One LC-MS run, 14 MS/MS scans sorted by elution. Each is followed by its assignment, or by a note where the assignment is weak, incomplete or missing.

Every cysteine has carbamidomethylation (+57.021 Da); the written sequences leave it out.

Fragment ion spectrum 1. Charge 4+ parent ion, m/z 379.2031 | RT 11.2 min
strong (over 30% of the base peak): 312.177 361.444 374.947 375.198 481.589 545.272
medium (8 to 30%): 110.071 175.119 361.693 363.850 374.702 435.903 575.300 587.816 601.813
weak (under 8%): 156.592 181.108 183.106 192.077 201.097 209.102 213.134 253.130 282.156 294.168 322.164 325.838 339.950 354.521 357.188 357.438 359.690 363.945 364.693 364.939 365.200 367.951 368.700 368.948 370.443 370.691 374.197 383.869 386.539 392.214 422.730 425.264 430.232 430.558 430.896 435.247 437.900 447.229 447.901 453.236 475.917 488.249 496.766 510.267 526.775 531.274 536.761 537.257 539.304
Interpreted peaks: 110.071 (imm(H)) | 156.592 (y2 2+) | 175.119 (y1) | 181.108 (a2) | 183.106 (b3 2+) | 209.102 (b2) | 213.134 (y3 2+) | 282.156 (b7 3+) | 294.168 (y2-H2O) | 312.177 (y2) | 325.838 (b8 3+) | 361.444 (y11 4+) | 361.693 (y11 4+ iso1) | 363.850 (b9 3+) | 365.200 (b3) | 374.702 (parent-H2O 4+) | 374.947 (parent-NH3 4+) | 375.198 (parent-NH3 4+ iso1) | 383.869 (y9 3+) | 422.730 (b7 2+) | 425.264 (y3) | 435.903 (y10 3+) | 447.229 (b11 3+) | 481.589 (y11 3+) | 488.249 (b8 2+) | 526.775 (y8 2+) | 536.761 (b9-NH3 2+) | 537.257 (b9-NH3 2+ iso1) | 539.304 (y4) | 545.272 (b9 2+) | 575.300 (y9 2+) | 601.813 (b10 2+)
Possible peptides:
* AHRPPREMNIHR, high

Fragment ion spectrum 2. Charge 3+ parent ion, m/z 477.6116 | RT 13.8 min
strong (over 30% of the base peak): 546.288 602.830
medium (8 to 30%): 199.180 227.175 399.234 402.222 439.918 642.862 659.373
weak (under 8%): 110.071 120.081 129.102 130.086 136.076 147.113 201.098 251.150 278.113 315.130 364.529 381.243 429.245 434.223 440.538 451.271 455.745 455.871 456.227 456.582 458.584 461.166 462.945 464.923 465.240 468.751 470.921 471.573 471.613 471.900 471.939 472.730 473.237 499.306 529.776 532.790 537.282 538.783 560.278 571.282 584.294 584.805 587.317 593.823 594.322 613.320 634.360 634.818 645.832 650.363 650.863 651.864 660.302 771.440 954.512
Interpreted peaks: 110.071 (imm(H)) | 129.102 (y1-H2O) | 130.086 (y1-NH3) | 147.113 (y1) | 199.180 (a2) | 227.175 (b2) | 251.150 (int IH) | 364.529 (y9 3+) | 381.243 (b6 2+) | 402.222 (y10 3+) | 434.223 (y4) | 439.918 (y11 3+) | 468.751 (y8-H2O 2+) | 471.613 (parent-H2O 3+) | 471.939 (parent-NH3 3+) | 499.306 (b8 2+) | 537.282 (y9-H2O 2+) | 546.288 (y9 2+) | 571.282 (y5) | 593.823 (y10-H2O 2+) | 594.322 (y10-NH3 2+) | 602.830 (y10 2+) | 642.862 (b11 2+) | 650.363 (y11-H2O 2+) | 650.863 (y11-NH3 2+) | 659.373 (y11 2+) | 954.512 (y8)
Possible peptides:
* LIIHQRVHTGEK, high

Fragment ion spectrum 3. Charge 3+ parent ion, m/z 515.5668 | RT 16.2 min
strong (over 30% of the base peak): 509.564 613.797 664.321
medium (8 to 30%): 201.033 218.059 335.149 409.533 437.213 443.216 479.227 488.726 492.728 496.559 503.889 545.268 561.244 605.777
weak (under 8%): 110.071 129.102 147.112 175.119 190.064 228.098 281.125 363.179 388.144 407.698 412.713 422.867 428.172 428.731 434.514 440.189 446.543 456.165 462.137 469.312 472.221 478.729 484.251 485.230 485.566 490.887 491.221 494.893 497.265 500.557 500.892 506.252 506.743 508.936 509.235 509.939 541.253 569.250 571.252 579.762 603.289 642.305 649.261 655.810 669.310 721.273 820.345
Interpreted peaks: 110.071 (imm(H)) | 175.119 (y1) | 190.064 (a2) | 218.059 (b2) | 281.125 (y4 2+) | 335.149 (y2) | 363.179 (b6 2+) | 409.533 (y9 3+) | 412.713 (b7 2+) | 428.172 (a4) | 443.216 (y10 3+) | 456.165 (b4) | 488.726 (y7 2+) | 492.728 (b8 2+) | 496.559 (y11 3+) | 509.564 (parent-H2O 3+) | 541.253 (b9 2+) | 545.268 (y8 2+) | 561.244 (y4) | 569.250 (b5) | 605.777 (b10 2+) | 613.797 (y9 2+) | 655.810 (y10-NH3 2+) | 664.321 (y10 2+) | 721.273 (y5) | 820.345 (y6)
Possible peptides:
* GCTHIRVCPECR, high

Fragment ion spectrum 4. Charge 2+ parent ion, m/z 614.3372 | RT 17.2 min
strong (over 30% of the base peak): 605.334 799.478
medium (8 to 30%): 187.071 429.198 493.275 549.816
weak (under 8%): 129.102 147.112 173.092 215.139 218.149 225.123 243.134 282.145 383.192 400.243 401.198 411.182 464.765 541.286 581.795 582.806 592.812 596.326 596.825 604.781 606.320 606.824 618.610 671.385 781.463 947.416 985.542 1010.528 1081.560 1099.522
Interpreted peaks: 129.102 (y1-H2O) | 147.112 (y1) | 187.071 (int GE) | 215.139 (a2) | 218.149 (y2) | 225.123 (b2-H2O) | 243.134 (b2) | 282.145 (b3-H2O) | 400.243 (y8 2+) | 429.198 (b4) | 464.765 (y9 2+) | 493.275 (y10 2+) | 541.286 (b11 2+) | 549.816 (y11 2+) | 605.334 (parent-H2O 2+) | 781.463 (y8-H2O) | 799.478 (y8) | 985.542 (y10) | 1010.528 (b10) | 1081.560 (b11)
Possible peptides:
* EIGEPGTRVAAK, high

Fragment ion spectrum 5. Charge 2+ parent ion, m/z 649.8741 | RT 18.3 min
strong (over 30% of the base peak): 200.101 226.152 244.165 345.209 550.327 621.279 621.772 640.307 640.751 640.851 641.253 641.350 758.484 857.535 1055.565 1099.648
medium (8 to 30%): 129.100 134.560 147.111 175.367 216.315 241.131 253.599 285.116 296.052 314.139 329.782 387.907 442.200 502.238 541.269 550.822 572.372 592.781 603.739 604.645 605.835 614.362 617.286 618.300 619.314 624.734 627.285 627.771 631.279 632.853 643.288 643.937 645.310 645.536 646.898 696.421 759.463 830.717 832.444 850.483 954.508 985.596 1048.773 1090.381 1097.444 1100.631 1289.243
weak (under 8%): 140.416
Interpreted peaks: 129.100 (y1-H2O) | 147.111 (y1) | 200.101 (b2) | 226.152 (y2-H2O) | 244.165 (y2) | 314.139 (b3) | 345.209 (y3) | 442.200 (b4) | 541.269 (b5) | 550.327 (y10 2+) | 572.372 (y5) | 605.835 (y11-NH3 2+) | 614.362 (y11 2+) | 641.350 (parent-NH3 2+) | 758.484 (y7) | 857.535 (y8) | 985.596 (y9) | 1055.565 (b10) | 1099.648 (y10)
Possible peptides:
* AQNQVSVKVTPK, high

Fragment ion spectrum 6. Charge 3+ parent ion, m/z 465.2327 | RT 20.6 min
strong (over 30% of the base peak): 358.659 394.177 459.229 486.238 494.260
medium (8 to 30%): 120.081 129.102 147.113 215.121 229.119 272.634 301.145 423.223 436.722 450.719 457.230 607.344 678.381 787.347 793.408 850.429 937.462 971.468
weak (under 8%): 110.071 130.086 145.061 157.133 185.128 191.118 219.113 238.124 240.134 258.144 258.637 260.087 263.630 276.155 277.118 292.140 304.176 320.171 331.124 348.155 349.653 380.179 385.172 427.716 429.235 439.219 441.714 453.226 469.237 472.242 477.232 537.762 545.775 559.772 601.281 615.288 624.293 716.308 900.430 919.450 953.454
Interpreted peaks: 110.071 (imm(H)) | 120.081 (imm(F)) | 129.102 (y1-H2O) | 130.086 (y1-NH3) | 145.061 (int SG) | 147.113 (y1) | 157.133 (int AI-CO) | 185.128 (int AI) | 191.118 (int AF-CO) | 219.113 (int AF) | 229.119 (b3 2+) | 258.144 (y2-H2O) | 260.087 (int SGD) | 263.630 (b4-H2O 2+) | 272.634 (b4 2+) | 276.155 (y2) | 277.118 (int FE) | 292.140 (b5-H2O 2+) | 301.145 (b5 2+) | 304.176 (y5 2+) | 320.171 (b2) | 331.124 (int SGDA) | 348.155 (int AFE) | 349.653 (b6-H2O 2+) | 358.659 (b6 2+) | 385.172 (b7-H2O 2+) | 394.177 (b7 2+) | 423.223 (y3) | 429.235 (a3) | 439.219 (b3-H2O) | 441.714 (b8-H2O 2+) | 450.719 (b8 2+) | 457.230 (b3) | 459.229 (parent-H2O 3+) | 469.237 (y9 2+) | 477.232 (y4-NH3) | 486.238 (b9 2+) | 494.260 (y4) | 537.762 (y10 2+) | 559.772 (b10 2+) | 601.281 (b5) | 607.344 (y5) | 615.288 (b11-H2O 2+) | 624.293 (b11 2+) | 678.381 (y6) | 716.308 (b6) | 787.347 (b7) | 793.408 (y7) | 850.429 (y8) | 900.430 (b8) | 919.450 (y9-H2O) | 937.462 (y9) | 953.454 (b9-H2O) | 971.468 (b9)
Possible peptides:
* RYHSGDAIAFEK, high

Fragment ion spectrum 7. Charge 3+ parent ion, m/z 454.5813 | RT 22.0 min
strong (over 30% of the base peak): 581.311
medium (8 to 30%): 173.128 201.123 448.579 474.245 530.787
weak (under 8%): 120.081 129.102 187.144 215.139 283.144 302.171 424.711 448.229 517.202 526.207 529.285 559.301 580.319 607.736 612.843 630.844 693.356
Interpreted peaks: 173.128 (a2) | 187.144 (int TL-CO) | 201.123 (b2) | 215.139 (int TL) | 302.171 (b3) | 424.711 (y7 2+) | 448.579 (parent-H2O 3+) | 474.245 (y8 2+) | 530.787 (y9 2+) | 581.311 (y10 2+) | 630.844 (y11 2+)
Possible peptides:
* TVTLVTACGQRR, fairly high

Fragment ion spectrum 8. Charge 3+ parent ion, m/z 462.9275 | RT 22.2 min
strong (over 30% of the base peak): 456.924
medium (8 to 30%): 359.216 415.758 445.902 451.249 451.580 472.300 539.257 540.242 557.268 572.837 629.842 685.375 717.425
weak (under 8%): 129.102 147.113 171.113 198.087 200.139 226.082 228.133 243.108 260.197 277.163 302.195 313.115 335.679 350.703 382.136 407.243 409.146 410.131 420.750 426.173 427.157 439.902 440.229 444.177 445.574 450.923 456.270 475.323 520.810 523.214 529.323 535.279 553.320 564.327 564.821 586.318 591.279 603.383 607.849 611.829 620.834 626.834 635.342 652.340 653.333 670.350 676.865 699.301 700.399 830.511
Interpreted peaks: 129.102 (y1-H2O) | 147.113 (y1) | 200.139 (int NL-CO) | 226.082 (b2-NH3) | 228.133 (int NL) | 243.108 (b2) | 260.197 (y2) | 302.195 (y5 2+) | 313.115 (b3-NH3) | 350.703 (y6-NH3 2+) | 359.216 (y6 2+) | 407.243 (y7-NH3 2+) | 415.758 (y7 2+) | 426.173 (b4-H2O) | 427.157 (b4-NH3) | 456.924 (parent-H2O 3+) | 472.300 (y8 2+) | 475.323 (y4) | 520.810 (y9-NH3 2+) | 529.323 (y9 2+) | 539.257 (b5-H2O) | 540.242 (b5-NH3) | 557.268 (b5) | 564.327 (y10-NH3 2+) | 572.837 (y10 2+) | 603.383 (y5) | 611.829 (b11-H2O 2+) | 620.834 (b11 2+) | 652.340 (b6-H2O) | 670.350 (b6) | 700.399 (y6-NH3) | 717.425 (y6) | 830.511 (y7)
Possible peptides:
* QNSNLLNQSKIK, high

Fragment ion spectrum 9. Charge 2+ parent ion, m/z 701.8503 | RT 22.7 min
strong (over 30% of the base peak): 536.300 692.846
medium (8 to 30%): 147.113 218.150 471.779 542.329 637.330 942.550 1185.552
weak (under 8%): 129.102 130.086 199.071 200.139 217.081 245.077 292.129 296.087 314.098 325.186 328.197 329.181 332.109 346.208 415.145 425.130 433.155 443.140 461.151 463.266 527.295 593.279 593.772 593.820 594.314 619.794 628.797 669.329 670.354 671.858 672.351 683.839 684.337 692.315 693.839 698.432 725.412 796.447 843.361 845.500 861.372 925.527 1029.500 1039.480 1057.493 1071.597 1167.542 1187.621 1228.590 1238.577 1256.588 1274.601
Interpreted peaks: 129.102 (y1-H2O) | 130.086 (y1-NH3) | 147.113 (y1) | 199.071 (b2-H2O) | 200.139 (y2-H2O) | 217.081 (b2) | 218.150 (y2) | 245.077 (int DE) | 314.098 (b3-H2O) | 325.186 (int PVQ) | 328.197 (y3-H2O) | 329.181 (y3-NH3) | 332.109 (b3) | 346.208 (y3) | 433.155 (a4) | 443.140 (b4-H2O) | 461.151 (b4) | 463.266 (y8-NH3 2+) | 471.779 (y8 2+) | 527.295 (y9-H2O 2+) | 536.300 (y9 2+) | 542.329 (y5) | 593.279 (b10 2+) | 619.794 (b11-H2O 2+) | 628.797 (b11 2+) | 637.330 (y11 2+) | 692.846 (parent-H2O 2+) | 698.432 (y6) | 725.412 (int PFRPVQ) | 843.361 (b7-H2O) | 845.500 (y7) | 861.372 (b7) | 925.527 (y8-NH3) | 942.550 (y8) | 1029.500 (a9) | 1039.480 (b9-H2O) | 1057.493 (b9) | 1071.597 (y9) | 1167.542 (b10-H2O) | 1185.552 (b10) | 1228.590 (a11) | 1238.577 (b11-H2O) | 1256.588 (b11)
Possible peptides:
* ESDEPFRPVQAK, high

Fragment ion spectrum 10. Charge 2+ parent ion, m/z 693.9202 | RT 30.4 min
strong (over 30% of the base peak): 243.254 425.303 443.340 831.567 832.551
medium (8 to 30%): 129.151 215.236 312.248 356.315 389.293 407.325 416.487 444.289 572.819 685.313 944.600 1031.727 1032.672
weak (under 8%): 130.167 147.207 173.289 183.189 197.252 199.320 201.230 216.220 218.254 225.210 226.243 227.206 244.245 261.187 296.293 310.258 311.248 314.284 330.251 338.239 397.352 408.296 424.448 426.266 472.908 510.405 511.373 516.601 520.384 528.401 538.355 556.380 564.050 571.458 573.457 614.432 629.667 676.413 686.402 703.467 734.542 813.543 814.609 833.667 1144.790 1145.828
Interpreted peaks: 426.266 (y4-NH3) | 944.600 (y8)
Possible peptides:
* ELISLPYKPKAK, low

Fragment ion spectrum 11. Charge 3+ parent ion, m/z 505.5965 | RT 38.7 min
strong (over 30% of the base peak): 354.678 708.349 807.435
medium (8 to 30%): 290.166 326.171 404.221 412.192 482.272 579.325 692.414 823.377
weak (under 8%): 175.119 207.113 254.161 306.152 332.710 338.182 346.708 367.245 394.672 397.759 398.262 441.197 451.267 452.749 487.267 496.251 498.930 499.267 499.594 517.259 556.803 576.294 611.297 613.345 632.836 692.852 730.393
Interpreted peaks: 175.119 (y1) | 254.161 (b2) | 290.166 (b5 2+) | 306.152 (y4 2+) | 326.171 (int PLD) | 338.182 (y2) | 346.708 (b6 2+) | 354.678 (y5 2+) | 367.245 (b3) | 404.221 (b7 2+) | 412.192 (y6 2+) | 441.197 (int DPLD) | 451.267 (y3) | 452.749 (b8 2+) | 482.272 (b4) | 499.594 (parent-H2O 3+) | 517.259 (y8 2+) | 579.325 (b5) | 611.297 (y4) | 692.414 (b6) | 708.349 (y5) | 807.435 (b7) | 823.377 (y6)
Possible peptides:
* RPLDPLDPCLYR, high

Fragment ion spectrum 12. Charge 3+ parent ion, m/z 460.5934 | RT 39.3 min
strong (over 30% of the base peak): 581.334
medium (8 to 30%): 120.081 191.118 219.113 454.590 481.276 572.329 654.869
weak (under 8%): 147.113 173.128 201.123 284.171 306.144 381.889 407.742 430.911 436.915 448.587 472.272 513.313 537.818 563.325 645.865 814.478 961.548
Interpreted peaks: 120.081 (imm(F)) | 147.113 (y1) | 173.128 (int SI-CO) | 191.118 (a2) | 201.123 (int SI) | 219.113 (b2) | 284.171 (y2) | 306.144 (b3) | 407.742 (y7 2+) | 436.915 (y11 3+) | 454.590 (parent-H2O 3+) | 472.272 (y8-H2O 2+) | 481.276 (y8 2+) | 513.313 (y4) | 537.818 (y9 2+) | 572.329 (y10-H2O 2+) | 581.334 (y10 2+) | 645.865 (y11-H2O 2+) | 654.869 (y11 2+) | 814.478 (y7) | 961.548 (y8)
Possible peptides:
* AFSIFSTLTKHK, high

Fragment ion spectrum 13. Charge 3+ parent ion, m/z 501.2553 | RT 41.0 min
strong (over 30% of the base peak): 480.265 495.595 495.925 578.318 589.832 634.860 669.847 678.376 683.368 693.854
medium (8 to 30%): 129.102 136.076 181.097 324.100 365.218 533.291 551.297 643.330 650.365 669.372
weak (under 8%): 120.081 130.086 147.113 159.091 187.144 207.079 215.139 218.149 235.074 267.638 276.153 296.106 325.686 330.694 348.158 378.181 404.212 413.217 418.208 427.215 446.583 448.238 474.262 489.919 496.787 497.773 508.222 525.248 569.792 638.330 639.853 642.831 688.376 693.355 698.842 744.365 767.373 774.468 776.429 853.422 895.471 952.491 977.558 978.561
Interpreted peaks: 120.081 (imm(F)) | 129.102 (y1-H2O) | 130.086 (y1-NH3) | 136.076 (imm(Y)) | 147.113 (y1) | 218.149 (y2) | 296.106 (a2) | 324.100 (b2) | 378.181 (y3) | 448.238 (y7 2+) | 497.773 (y8 2+) | 508.222 (b4) | 525.248 (y4) | 533.291 (y9 2+) | 589.832 (y10 2+) | 638.330 (y5) | 669.847 (y11 2+) | 767.373 (y6) | 895.471 (y7)
Possible peptides:
* YCLAVKELFCAK, high

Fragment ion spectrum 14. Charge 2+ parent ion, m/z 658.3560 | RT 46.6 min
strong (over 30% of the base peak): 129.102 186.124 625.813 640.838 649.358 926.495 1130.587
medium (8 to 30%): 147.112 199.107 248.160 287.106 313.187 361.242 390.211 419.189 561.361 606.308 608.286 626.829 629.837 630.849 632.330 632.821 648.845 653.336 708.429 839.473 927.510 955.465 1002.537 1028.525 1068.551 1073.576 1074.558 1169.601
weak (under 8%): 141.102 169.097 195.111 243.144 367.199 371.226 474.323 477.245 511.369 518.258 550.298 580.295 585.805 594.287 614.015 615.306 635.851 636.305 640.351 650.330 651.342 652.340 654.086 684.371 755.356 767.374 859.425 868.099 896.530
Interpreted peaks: 129.102 (y1-H2O) | 147.112 (y1) | 169.097 (b2-NH3) | 186.124 (b2) | 243.144 (b3) | 248.160 (y2) | 361.242 (y3) | 390.211 (b4) | 474.323 (y4) | 477.245 (b5) | 561.361 (y5) | 608.286 (b6) | 629.837 (y11 2+) | 649.358 (parent-H2O 2+) | 708.429 (y6) | 755.356 (b7) | 839.473 (y7) | 926.495 (y8) | 955.465 (b9) | 1068.551 (b10) | 1073.576 (y9) | 1130.587 (y10) | 1169.601 (b11)
Possible peptides:
* GKGFSMFSILTK, high

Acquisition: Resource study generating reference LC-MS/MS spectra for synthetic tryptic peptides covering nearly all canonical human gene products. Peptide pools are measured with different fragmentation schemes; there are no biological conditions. Recorded for this sample: run type: standard. Note that fragmentation was by HCD. The sample consists of synthetic peptides.